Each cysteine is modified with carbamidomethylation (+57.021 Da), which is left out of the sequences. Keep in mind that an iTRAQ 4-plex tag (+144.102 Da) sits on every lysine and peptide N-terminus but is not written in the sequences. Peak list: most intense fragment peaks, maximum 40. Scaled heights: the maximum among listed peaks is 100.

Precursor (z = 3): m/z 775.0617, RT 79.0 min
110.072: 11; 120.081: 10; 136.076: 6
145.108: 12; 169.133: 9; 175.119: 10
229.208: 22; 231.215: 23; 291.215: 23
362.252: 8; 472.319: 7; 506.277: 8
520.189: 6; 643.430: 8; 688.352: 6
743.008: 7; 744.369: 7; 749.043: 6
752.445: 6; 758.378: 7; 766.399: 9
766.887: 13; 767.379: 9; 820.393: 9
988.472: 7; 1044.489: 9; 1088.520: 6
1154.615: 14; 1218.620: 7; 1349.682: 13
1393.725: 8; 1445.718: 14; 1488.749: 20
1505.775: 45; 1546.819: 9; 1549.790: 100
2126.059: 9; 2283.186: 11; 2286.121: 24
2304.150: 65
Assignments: y1 at 175.119, y11 at 1218.620, b3 at 506.277, b6 at 820.393, y7-64 at 758.378, y11-64 at 1154.615, b8-18 at 988.472, b9-17 at 1088.520, Imm-F at 120.081, whole tag at 145.108
Match: VFDEQGVSVPVTVLDM[Oxidation]SANR
Assignment confidence: toss-up

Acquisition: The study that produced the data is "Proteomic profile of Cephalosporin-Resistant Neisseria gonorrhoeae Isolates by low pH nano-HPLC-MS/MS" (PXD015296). Sample source (organism): Neisseria gonorrhoeae. Experimental condition: material: cells; medium: GC agar; time: 20 h growth; extract: whole-cell lysate, tryptic peptides; itraq channels: reference strain ATCC 49226 (114) and three cephalosporin-resistant clinical isolates (115, 116, 117). Proteins were digested with trypsin. Measurements were performed with Q Exactive as the instrument.